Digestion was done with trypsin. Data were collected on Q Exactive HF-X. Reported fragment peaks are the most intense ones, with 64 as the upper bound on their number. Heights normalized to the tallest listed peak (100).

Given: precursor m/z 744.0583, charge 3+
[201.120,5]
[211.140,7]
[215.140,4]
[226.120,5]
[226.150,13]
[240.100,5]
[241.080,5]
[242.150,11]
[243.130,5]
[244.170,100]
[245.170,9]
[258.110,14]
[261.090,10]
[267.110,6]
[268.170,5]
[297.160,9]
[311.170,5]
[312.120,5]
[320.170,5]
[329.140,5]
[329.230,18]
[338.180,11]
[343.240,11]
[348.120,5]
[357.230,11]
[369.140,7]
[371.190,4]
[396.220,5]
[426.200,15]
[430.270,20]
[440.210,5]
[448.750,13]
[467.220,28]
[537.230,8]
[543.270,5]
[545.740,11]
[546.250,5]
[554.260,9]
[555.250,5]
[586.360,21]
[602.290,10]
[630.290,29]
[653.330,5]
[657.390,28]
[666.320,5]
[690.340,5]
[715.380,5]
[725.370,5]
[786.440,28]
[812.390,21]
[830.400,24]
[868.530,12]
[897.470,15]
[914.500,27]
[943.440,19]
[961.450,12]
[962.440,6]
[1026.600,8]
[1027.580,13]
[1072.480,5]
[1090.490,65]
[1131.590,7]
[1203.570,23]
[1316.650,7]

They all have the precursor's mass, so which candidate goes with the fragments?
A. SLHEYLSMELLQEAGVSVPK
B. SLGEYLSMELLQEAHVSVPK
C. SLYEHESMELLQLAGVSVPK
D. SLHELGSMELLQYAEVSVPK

Select A (SLHEYLSMELLQEAGVSVPK). For the b and y ions, the match counts are 19 for A, 4 for B, 7 for C and 6 for D.

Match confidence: probable, 90%
Peak labels:
* 244.170 = y2
* 343.240 = y3
* 430.270 = y4
* 586.360 = y6
* 657.390 = y7
* 786.440 = y8
* 914.500 = y9
* 1027.580 = y10
* 201.120 = b2
* 338.180 = b3
* 467.220 = b4
* 630.290 = b5
* 830.400 = b7
* 961.450 = b8
* 1090.490 = b9
* 545.740 = b9++
* 1203.570 = b10
* 602.290 = b10++
* 1316.650 = b11
* 897.470 = y9-NH3
* 448.750 = y9-H2O++
* 320.170 = b3-H2O
* 725.370 = b6-H2O
* 812.390 = b7-H2O
* 943.440 = b8-H2O
* 1072.480 = b9-H2O
* 240.100 = internal QE-H2O
* 242.150 = internal LQ
* 258.110 = internal QE
* 261.090 = internal ME
* 267.110 = internal HE
* 348.120 = internal SME
* 371.190 = internal LQE